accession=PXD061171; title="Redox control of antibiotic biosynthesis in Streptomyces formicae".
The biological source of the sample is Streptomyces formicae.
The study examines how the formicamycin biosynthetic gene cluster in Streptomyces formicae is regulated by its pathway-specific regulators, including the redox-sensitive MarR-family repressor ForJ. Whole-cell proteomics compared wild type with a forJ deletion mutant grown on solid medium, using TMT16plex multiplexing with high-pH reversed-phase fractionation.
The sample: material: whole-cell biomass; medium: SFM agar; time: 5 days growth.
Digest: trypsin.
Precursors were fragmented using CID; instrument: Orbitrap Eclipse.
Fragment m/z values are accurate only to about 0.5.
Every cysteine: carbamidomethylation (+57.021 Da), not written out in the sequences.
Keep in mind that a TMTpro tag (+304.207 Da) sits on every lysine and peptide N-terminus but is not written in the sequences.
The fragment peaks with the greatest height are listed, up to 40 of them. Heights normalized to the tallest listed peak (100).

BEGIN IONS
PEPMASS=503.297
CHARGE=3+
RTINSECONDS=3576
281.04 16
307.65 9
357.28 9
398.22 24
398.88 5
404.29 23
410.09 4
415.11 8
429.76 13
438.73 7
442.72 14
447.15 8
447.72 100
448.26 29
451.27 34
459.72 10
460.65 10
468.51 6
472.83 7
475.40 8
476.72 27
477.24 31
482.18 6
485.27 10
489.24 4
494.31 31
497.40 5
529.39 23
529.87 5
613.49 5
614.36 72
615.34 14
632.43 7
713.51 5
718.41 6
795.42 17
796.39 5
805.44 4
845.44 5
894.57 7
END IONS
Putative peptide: AGAAGYVYK
Conf.: high
Mods: only the fixed ones
Bond coverage: 4 of 8
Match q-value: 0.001
Source protein: Putative two-component system response regulator (KY5_1705c, A0A291Q5G2)
Position in protein: 106-114
Organism: Streptomyces formicae
Precursor neutral mass: 1506.869 Da
Order not shown by the fragments: A1-G5
Annotated peaks:
307.65	y2^2 or b5-H2O^2
357.28	y3^2
398.22	b6^2
447.72	b7^2
451.27	y1
497.40	p-H2O^3
529.39	b8^2
614.36	y2
615.34	y2 13C
632.43	b5
713.51	y3
795.42	b6
796.39	b6 13C
894.57	b7